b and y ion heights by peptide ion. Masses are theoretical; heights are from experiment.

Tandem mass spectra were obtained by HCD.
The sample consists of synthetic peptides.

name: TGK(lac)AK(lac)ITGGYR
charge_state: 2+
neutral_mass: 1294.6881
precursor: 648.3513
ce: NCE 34
m_z: [159.076, 175.119, 338.182, 359.193, 395.204, 430.230, 452.225, 553.273, 569.317, 630.346, 666.357, 866.473, 937.510, 1137.626, 1194.648]
rel: [83, 228, 32, 429, 28, 140, 162, 443, 64, 86, 495, 473, 1000, 71, 55]
assignment: ["b2", "y1", "y2", "b3", "y3", "b4", "y4", "y5", "y9²⁺", "b5", "y6", "y7", "y8", "y9", "y10"]

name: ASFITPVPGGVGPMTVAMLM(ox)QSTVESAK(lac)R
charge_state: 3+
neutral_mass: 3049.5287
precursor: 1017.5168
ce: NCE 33
m_z: [175.119, 306.145, 419.229, 520.277, 533.304, 617.329, 662.347, 716.398, 761.415, 862.463, 949.495, 984.484, 1077.553, 1224.589, 1438.716]
rel: [1000, 71, 85, 67, 127, 82, 181, 51, 66, 85, 135, 48, 58, 83, 157]
assignment: ["y1", "b3", "b4", "b5", "y4", "b6", "y5", "b7", "y6", "y7", "y8", "y17²⁺", "y9", "y10", "b28²⁺"]

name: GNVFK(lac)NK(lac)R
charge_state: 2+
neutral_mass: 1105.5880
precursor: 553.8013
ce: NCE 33
m_z: [172.072, 175.119, 271.140, 345.201, 375.235, 418.208, 418.735, 468.269, 489.278, 618.325, 689.394, 836.462, 932.484, 935.531]
rel: [557, 111, 172, 29, 73, 9, 137, 25, 396, 6, 690, 1000, 8, 177]
assignment: ["b2", "y1", "b3", "y4²⁺", "y2", "b4", "y5²⁺", "y6²⁺", "y3", "b5", "y4", "y5", "b7", "y6"]

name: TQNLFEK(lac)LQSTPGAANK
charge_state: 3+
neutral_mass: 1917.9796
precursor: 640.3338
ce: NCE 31
m_z: [147.113, 230.114, 261.156, 279.156, 332.193, 344.156, 403.230, 457.241, 460.251, 467.237, 493.767, 523.779, 557.304, 587.809, 593.825, 604.309, 658.346, 658.352, 733.352, 745.384, 794.404, 873.442, 909.473, 933.468, 986.527, 1046.552, 1315.685]
rel: [383, 459, 232, 193, 270, 250, 120, 211, 282, 113, 43, 18, 1000, 16, 37, 312, 334, 334, 175, 416, 20, 299, 30, 209, 102, 37, 8]
assignment: ["y1", "b2", "y2", "y6²⁺", "y3", "b3", "y4", "b4", "y5", "b7²⁺", "y10²⁺", "b8²⁺", "y6", "b9²⁺", "y11²⁺", "b5", "y12²⁺", "y7", "b6", "y8", "b14²⁺", "y9", "y16²⁺", "b7", "y10", "b8", "y12"]

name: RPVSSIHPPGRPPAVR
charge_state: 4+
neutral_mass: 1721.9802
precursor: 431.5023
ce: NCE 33
m_z: [175.119, 270.169, 274.187, 283.840, 316.191, 345.224, 353.230, 361.877, 376.730, 389.222, 395.560, 425.256, 440.262, 442.277, 460.262, 473.783, 522.967, 527.294, 539.330, 542.312, 640.378, 642.370, 685.886, 735.420, 752.453, 777.437, 849.505, 946.558]
rel: [227, 19, 20, 24, 131, 12, 11, 16, 32, 22, 5, 636, 15, 53, 8, 1000, 6, 216, 189, 58, 400, 24, 33, 54, 7, 103, 24, 12]
assignment: ["y1", "y5²⁺", "y2", "y8³⁺", "y9³⁺", "y3", "b3", "y10³⁺", "y7²⁺", "b7²⁺", "b11³⁺", "y8²⁺", "b4", "y4", "b13³⁺", "y9²⁺", "y15³⁺", "b5", "y5", "y10²⁺", "b6", "y12²⁺", "y13²⁺", "y14²⁺", "y7", "b7", "y8", "y9"]

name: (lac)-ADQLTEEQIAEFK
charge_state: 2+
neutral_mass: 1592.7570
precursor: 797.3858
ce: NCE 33
m_z: [147.113, 259.092, 294.181, 387.151, 423.224, 494.261, 607.345, 735.404, 864.446, 993.489, 1094.536, 1207.620]
rel: [545, 78, 1000, 72, 394, 704, 391, 258, 654, 845, 786, 75]
assignment: ["y1", "b2", "y2", "b3", "y3", "y4", "y5", "y6", "y7", "y8", "y9", "y10"]

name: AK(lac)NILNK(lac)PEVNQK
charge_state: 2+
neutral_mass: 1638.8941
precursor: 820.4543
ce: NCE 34
m_z: [147.113, 272.160, 275.171, 386.203, 389.214, 488.283, 499.287, 617.325, 714.378, 914.494, 926.531, 1028.537, 1141.621, 1254.705, 1368.748]
rel: [114, 669, 55, 672, 294, 175, 300, 35, 1000, 251, 69, 265, 287, 79, 136]
assignment: ["y1", "b2", "y2", "b3", "y3", "y4", "b4", "y5", "y6", "y7", "b7", "y8", "y9", "y10", "y11"]

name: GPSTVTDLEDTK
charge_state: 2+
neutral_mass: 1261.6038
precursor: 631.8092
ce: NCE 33
m_z: [147.113, 155.081, 242.114, 248.160, 343.161, 363.187, 442.230, 492.230, 603.298, 605.314, 720.341, 821.389, 920.457, 1015.458, 1021.505, 1108.537]
rel: [258, 396, 185, 397, 61, 208, 29, 164, 47, 297, 230, 1000, 509, 20, 329, 496]
assignment: ["y1", "b2", "b3", "y2", "b4", "y3", "b5", "y4", "y11²⁺", "y5", "y6", "y7", "y8", "b10", "y9", "y10"]

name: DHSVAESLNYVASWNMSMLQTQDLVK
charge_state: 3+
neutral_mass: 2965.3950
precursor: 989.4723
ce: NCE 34
m_z: [147.113, 246.181, 253.093, 340.125, 359.265, 439.194, 474.292, 510.231, 558.751, 602.351, 639.273, 703.398, 726.305, 831.457, 839.389, 944.541, 953.432, 1075.582, 1116.496, 1162.614, 1215.564, 1286.601, 1293.654, 1373.633, 1407.697, 1593.776, 1680.808, 1751.845]
rel: [394, 159, 467, 223, 120, 210, 268, 254, 337, 251, 494, 553, 278, 314, 220, 478, 1000, 369, 840, 707, 413, 260, 310, 113, 372, 121, 164, 75]
assignment: ["y1", "y2", "b2", "b3", "y3", "b4", "y4", "b5", "b10²⁺", "y5", "b6", "y6", "b7", "y7", "b8", "y8", "b9", "y9", "b10", "y10", "b11", "b12", "y11", "b13", "y12", "y13", "y14", "y15"]